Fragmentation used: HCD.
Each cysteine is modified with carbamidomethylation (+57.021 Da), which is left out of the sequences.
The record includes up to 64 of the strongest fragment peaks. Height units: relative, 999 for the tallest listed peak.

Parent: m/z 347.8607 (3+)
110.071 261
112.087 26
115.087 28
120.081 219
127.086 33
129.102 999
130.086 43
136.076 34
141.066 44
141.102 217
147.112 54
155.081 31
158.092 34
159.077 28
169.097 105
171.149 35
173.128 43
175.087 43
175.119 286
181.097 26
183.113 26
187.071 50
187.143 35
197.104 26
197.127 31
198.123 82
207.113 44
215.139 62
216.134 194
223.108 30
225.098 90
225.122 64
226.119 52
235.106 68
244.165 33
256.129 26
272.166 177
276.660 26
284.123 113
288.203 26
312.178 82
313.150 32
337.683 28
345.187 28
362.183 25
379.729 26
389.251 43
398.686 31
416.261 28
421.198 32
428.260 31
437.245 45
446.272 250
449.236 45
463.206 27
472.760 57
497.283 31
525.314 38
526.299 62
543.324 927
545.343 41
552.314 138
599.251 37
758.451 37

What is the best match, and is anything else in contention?
PADSKPGTIR - 0.99

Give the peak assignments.
immonium R-NH3 = 112.087; internal-PG-CO = 127.086; internal-GT-H2O = 141.066; a2+ = 141.102; internal-PG = 155.081; y1-NH3+ = 158.092; internal-GT = 159.077; b2+ = 169.097; y1+ = 175.119; internal-AD = 187.071; internal-TI-CO = 187.143; internal-TI-H2O = 197.127; internal-SK-H2O = 198.123; internal-TI = 215.139; internal-SK = 216.134; a3+ = 256.129; y5++ = 272.166; b3+ = 284.123; y2+ = 288.203; y7++ = 379.729; y3+ = 389.251; y4-H2O+ = 428.260; y8++ = 437.245; y4+ = 446.272; y9++ = 472.760; y5-H2O+ = 525.314; y5-NH3+ = 526.299; y5+ = 543.324; y7+ = 758.451

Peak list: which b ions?
b2 and b3.